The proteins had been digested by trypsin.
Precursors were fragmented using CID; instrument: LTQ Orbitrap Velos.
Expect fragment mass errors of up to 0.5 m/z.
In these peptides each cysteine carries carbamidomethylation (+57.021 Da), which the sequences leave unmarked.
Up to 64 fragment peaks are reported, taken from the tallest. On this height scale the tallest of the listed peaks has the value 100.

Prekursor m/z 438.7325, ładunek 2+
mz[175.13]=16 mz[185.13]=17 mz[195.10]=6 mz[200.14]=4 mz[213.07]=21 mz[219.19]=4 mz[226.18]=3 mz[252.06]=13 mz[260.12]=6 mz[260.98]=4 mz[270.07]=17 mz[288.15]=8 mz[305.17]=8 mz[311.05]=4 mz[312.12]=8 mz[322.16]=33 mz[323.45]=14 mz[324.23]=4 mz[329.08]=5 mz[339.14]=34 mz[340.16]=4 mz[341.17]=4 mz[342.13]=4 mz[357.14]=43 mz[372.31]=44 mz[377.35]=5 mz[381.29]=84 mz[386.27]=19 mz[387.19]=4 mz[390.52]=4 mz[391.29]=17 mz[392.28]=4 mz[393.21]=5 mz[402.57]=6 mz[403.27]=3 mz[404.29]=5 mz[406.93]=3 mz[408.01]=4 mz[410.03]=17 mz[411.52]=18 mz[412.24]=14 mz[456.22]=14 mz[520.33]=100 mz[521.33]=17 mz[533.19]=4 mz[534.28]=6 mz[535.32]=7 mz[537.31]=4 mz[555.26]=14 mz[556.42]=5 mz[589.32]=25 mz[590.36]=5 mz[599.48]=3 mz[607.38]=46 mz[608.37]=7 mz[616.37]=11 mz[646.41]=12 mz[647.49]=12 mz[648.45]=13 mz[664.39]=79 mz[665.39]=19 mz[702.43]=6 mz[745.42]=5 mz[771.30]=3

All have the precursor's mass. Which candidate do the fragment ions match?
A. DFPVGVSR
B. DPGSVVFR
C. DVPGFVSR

B fits best.

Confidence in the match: 0.99
Ion assignments: [(175.13, "y1"), (185.13, "a2"), (195.10, "b2-H2O"), (213.07, "b2"), (252.06, "b3-H2O"), (270.07, "b3"), (305.17, "y2-NH3"), (322.16, "y2"), (339.14, "b4-H2O"), (357.14, "b4"), (381.29, "y7++"), (403.27, "y3-H2O"), (404.29, "y3-NH3"), (456.22, "b5"), (520.33, "y4"), (521.33, "y4 13C"), (537.31, "b6-H2O"), (555.26, "b6"), (556.42, "b6 13C"), (589.32, "y5-H2O"), (607.38, "y5"), (608.37, "y5 13C"), (646.41, "y6-H2O"), (664.39, "y6"), (665.39, "y6 13C"), (702.43, "b7")]